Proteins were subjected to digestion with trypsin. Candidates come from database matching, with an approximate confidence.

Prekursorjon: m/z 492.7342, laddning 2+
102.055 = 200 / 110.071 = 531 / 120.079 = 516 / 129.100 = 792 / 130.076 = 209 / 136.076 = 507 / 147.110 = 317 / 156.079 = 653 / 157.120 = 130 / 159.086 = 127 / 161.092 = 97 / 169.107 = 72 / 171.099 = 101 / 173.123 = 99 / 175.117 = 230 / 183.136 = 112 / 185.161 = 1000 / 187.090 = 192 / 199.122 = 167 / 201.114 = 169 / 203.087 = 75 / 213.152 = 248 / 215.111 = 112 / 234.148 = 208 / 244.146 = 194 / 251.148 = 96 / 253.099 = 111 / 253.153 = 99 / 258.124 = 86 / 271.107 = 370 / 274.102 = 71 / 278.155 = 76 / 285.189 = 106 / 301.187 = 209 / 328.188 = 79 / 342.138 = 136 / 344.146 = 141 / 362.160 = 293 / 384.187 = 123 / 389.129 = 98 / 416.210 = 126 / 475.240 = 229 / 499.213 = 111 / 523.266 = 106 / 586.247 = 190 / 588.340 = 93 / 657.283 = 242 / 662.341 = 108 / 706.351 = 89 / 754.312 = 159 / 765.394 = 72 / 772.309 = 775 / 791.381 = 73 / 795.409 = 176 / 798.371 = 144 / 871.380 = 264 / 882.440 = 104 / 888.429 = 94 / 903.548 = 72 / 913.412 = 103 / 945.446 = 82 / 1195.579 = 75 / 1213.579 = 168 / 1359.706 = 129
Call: IVDASDLDH
ID confidence: secure
Monoisotopic mass: 983.4560 Da | Mass error: -2.2 ppm | Share of listed intensity explained: 37% | Cleavages seen: 8 of 8 | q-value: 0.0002 | Cleavage: one end was not made by the enzyme | Residues the ladder does not order: none
Fragment assignments:
102.055 = 200 <unassigned> / 110.071 = 531 <H immonium> / 120.079 = 516 <unassigned> / 129.100 = 792 <unassigned> / 130.076 = 209 <unassigned> / 136.076 = 507 <unassigned> / 147.110 = 317 <unassigned> / 156.079 = 653 <y(1)> / 157.120 = 130 <unassigned> / 159.086 = 127 <unassigned> / 161.092 = 97 <unassigned> / 169.107 = 72 <unassigned> / 171.099 = 101 <unassigned> / 173.123 = 99 <unassigned> / 175.117 = 230 <unassigned> / 183.136 = 112 <unassigned> / 185.161 = 1000 <a(2)> / 187.090 = 192 <unassigned> / 199.122 = 167 <unassigned> / 201.114 = 169 <unassigned> / 203.087 = 75 <unassigned> / 213.152 = 248 <unassigned> / 215.111 = 112 <unassigned> / 234.148 = 208 <unassigned> / 244.146 = 194 <unassigned> / 251.148 = 96 <unassigned> / 253.099 = 111 <unassigned> / 253.153 = 99 <unassigned> / 258.124 = 86 <unassigned> / 271.107 = 370 <y(2)> / 274.102 = 71 <internal-DAS> / 278.155 = 76 <unassigned> / 285.189 = 106 <unassigned> / 301.187 = 209 <unassigned> / 328.188 = 79 <b(3)> / 342.138 = 136 <unassigned> / 344.146 = 141 <internal-DLD> / 362.160 = 293 <unassigned> / 384.187 = 123 <y(3)> / 389.129 = 98 <internal-DASD> / 416.210 = 126 <unassigned> / 475.240 = 229 <unassigned> / 499.213 = 111 <y(4)> / 523.266 = 106 <unassigned> / 586.247 = 190 <y(5)> / 588.340 = 93 <unassigned> / 657.283 = 242 <y(6)> / 662.341 = 108 <unassigned> / 706.351 = 89 <unassigned> / 754.312 = 159 <y(7)-H2O> / 765.394 = 72 <unassigned> / 772.309 = 775 <y(7)> / 791.381 = 73 <unassigned> / 795.409 = 176 <unassigned> / 798.371 = 144 <unassigned> / 871.380 = 264 <y(8)> / 882.440 = 104 <unassigned> / 888.429 = 94 <unassigned> / 903.548 = 72 <unassigned> / 913.412 = 103 <unassigned> / 945.446 = 82 <unassigned> / 1195.579 = 75 <unassigned> / 1213.579 = 168 <unassigned> / 1359.706 = 129 <unassigned>